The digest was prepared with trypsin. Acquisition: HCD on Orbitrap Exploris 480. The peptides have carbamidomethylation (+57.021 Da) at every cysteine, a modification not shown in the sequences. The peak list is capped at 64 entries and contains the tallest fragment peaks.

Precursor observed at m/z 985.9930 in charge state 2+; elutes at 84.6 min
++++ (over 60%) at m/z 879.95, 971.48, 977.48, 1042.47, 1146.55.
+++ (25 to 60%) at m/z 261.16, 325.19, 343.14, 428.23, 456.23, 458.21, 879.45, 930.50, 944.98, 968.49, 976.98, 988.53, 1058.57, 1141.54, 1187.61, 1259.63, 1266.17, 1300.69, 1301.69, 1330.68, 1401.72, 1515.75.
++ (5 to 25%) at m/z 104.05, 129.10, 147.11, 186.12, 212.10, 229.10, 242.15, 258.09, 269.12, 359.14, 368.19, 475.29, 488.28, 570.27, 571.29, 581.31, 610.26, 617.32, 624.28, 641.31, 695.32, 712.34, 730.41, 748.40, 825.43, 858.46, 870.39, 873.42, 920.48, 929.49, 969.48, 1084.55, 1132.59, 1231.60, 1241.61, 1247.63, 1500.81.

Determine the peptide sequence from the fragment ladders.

For the precursor at m/z 985.9930 in charge state 2+, the neutral mass is 1969.971 Da.

Reading from the C-terminal end, the y series starts at water plus a proton (19.018):
y1 147.11: +128.09 = K
y2 261.16: +114.05 = N
y4 488.28: +227.12 = a gap, perhaps A + R, or L/I + N, or Q + V
y5 617.32: +129.04 = E
y6 730.41: +113.09 = L/I
y7 858.46: +128.05 = Q
y8 929.49: +71.03 = A
y10 1146.55: +217.06 = a gap, perhaps C(+57.02) + G
y11 1259.63: +113.08 = L/I
y12 1330.68: +71.05 = A
y13 1401.72: +71.04 = A
y14 1515.75: +114.03 = N
Between the last y ion and the whole peptide (MH+): 455.23 = an open gap

b series (read from the N-terminus; start 1.007, a proton):
b2 229.10: +228.09 = a gap, perhaps D + L/I, or E + V, or M + P, or N + N
b3 343.14: +114.04 = N
b4 456.23: +113.09 = L/I
b5 570.27: +114.04 = N
b6 641.31: +71.04 = A
b7 712.34: +71.03 = A
b8 825.43: +113.09 = L/I
b10 1042.47: +217.04 = a gap, perhaps C(+57.02) + G

Result: [228.09 Da]NLNAAL[217.04 Da]AQLE[227.12 Da]NK, incomplete where a mass is shown. Mass does not tell L from I, so L stands for either.

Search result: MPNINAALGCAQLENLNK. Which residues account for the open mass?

228.09 = MP (calculated 228.093)
217.04 = GC(cam) (calculated 217.052)
227.12 = NL (calculated 227.127)
Calculated mass 1969.971 Da; observed 1969.971 Da.

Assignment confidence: 0.99
Peak assignments: {"M immonium": 104.05, "y1-H2O": 129.10, "y1": 147.11, "internal PN": 212.10, "b2": 229.10, "internal QL": 242.15, "y2": 261.16, "internal PNI": 325.19, "b3": 343.14, "a4": 428.23, "b4": 456.23, "y4": 488.28, "b5": 570.27, "internal PNINAA": 581.31, "y5": 617.32, "b6-NH3": 624.28, "b6": 641.31, "b7-NH3": 695.32, "b7": 712.34, "y6": 730.41, "b8": 825.43, "y7": 858.46, "y17++": 920.48, "y8": 929.49, "precursor-H2O++": 976.98, "precursor-NH3++": 977.48, "b10": 1042.47, "y10": 1146.55, "y11": 1259.63, "y12": 1330.68, "y13": 1401.72, "y14": 1515.75}